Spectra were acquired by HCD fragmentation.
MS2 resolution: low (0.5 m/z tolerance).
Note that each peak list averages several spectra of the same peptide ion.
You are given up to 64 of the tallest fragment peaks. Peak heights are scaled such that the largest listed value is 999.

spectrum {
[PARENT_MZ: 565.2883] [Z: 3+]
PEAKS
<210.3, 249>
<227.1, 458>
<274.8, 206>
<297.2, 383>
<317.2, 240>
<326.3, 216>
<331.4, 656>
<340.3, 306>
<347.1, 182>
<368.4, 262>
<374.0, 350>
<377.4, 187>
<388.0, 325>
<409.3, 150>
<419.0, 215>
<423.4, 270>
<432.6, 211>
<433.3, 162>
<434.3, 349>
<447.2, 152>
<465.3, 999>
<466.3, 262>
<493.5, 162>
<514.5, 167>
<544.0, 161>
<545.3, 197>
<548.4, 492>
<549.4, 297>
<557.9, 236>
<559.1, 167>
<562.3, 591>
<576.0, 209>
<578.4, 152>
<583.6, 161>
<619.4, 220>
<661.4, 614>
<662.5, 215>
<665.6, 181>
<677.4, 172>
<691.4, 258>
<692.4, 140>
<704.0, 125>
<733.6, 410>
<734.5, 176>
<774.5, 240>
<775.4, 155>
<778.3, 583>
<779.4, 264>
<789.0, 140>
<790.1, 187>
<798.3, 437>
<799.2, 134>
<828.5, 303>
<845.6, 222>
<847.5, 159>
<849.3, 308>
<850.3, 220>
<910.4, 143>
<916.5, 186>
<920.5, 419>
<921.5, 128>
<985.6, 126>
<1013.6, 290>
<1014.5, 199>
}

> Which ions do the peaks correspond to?
y3 +GDR 347.1; y4 +S 434.3; y5 +Q 562.3; y6 +E 691.4; y7 +S 778.3; y8 +A 849.3; y9 +A 920.5; b4(2+) 210.3; b5 +E 548.4; b5(2+) 274.8; b6 +L 661.4; b6(2+) 331.4; b7 +I 774.5; b7(2+) 388.0; b8 +A 845.6; b8(2+) 423.4; y5-NH3 545.3; b10-H2O 985.6; b10-H2O(2+) 493.5; b11-H2O(2+) 557.9; b13-H2O(2+) 665.6; b6 M+1 662.5; y6 M+1 692.4; b7 M+1 775.4; y7 M+1 779.4; y9 M+1 921.5

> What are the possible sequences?
PLAHELIAASEQSGDR
Conf.: 0.99

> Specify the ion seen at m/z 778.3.
The ion at m/z 778.3 is y7, corresponding to the last 7 residues (SEQSGDR), charge 1+.

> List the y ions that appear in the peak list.
y3, y4, y5, y6, y7, y8 and y9.

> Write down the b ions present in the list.
b4, b5, b6, b7 and b8.

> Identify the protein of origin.
Cytosol aminopeptidase (pepA, P68767), residues 401 to 416.